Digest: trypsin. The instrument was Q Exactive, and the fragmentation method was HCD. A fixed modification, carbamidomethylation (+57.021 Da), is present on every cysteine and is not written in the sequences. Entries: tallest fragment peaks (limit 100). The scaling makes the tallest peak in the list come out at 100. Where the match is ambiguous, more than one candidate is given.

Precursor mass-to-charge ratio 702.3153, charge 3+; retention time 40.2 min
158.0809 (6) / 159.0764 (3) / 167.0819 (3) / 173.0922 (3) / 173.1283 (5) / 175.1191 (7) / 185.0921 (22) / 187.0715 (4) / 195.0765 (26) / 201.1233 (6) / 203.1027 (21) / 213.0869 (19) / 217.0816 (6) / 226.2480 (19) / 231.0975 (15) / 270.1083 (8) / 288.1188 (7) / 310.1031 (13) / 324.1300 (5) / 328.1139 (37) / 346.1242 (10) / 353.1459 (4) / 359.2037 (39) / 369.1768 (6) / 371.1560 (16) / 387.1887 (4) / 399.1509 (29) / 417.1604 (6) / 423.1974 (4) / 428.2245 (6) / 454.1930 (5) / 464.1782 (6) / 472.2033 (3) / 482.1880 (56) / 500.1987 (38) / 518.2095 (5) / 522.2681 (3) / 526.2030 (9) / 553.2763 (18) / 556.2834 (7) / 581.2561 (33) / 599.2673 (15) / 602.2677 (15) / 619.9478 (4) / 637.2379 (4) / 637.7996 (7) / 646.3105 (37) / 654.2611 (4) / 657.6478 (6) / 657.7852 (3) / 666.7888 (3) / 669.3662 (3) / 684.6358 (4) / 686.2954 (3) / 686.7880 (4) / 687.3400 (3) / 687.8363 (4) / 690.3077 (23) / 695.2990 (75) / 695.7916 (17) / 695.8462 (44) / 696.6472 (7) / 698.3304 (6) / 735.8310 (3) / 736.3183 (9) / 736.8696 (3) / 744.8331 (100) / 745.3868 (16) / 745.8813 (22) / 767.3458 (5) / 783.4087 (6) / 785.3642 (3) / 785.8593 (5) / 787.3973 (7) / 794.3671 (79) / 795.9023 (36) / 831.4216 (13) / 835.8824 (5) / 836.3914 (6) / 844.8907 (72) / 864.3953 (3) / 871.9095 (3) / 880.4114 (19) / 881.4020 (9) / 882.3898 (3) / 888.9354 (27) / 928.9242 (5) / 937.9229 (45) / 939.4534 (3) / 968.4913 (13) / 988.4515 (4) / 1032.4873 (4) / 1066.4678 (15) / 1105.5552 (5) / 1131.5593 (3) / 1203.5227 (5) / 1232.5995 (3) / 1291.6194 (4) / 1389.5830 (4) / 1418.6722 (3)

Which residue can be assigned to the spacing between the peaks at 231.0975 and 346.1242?
The gap equals 115.0267 and corresponds to aspartate (D), which has a residue mass of 115.0269.

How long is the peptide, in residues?
19 residues long.

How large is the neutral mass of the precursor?
That works out to 2103.924 Da: (m/z − 1.00728) × 3.

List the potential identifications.
ETDATVVGEHGQNLQS(ph)PSR [near certain]

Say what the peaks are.
ion	m/z
y1	175.1191
y3	359.2037
y4	526.2030
y5	654.2611
y6	767.3458
y9	1066.4678
y10	1203.5227
y10^2	602.2677
y11^2	666.7888
y12	1389.5830
y12^2	695.2990
y13^2	744.8331
y14^2	794.3671
y15^2	844.8907
y16^2	880.4114
y17^2	937.9229
y18^2	988.4515
b2	231.0975
b3	346.1242
b4	417.1604
b5	518.2095
y4-H3PO4	428.2245
y5-H3PO4	556.2834
y5-NH3	637.2379
y6-H3PO4	669.3662
y7-H3PO4	783.4087
y9-H3PO4	968.4913
y10-H3PO4	1105.5552
y10-H3PO4^2	553.2763
y11-H2O^2	657.7852
y12-H3PO4	1291.6194
y12-H3PO4^2	646.3105
y12-H2O^2	686.2954
y12-NH3^2	686.7880
y13-H3PO4^2	695.8462
y13-H2O^2	735.8310
y13-NH3^2	736.3183
y14-H2O^2	785.3642
y14-NH3^2	785.8593
y15-H3PO4^2	795.9023
y15-H2O^2	835.8824
y16-H3PO4^2	831.4216
y17-H3PO4^2	888.9354
y17-H2O^2	928.9242
y18-H3PO4^2	939.4534
b2-H2O	213.0869
b3-H2O	328.1139
b4-H2O	399.1509
b5-H2O	500.1987
b6-H2O	599.2673
b7-H2O	698.3304
a2	203.1027
int. DA-CO	159.0764
int. PS-H2O	167.0819
int. AT	173.0922
int. TV-CO	173.1283
int. PS	185.0921
int. DA	187.0715
int. TV	201.1233
int. TD	217.0816
int. TDA-H2O	270.1083
int. TDA	288.1188
int. GEH	324.1300
int. DATV	387.1887
int. VGEH	423.1974
y15-H2O^2 M+1	836.3914

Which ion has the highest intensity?
The peak at m/z 744.8331 is the ion y13^2, which here means the last 13 residues (VGEHGQNLQSPSR), charge 2+.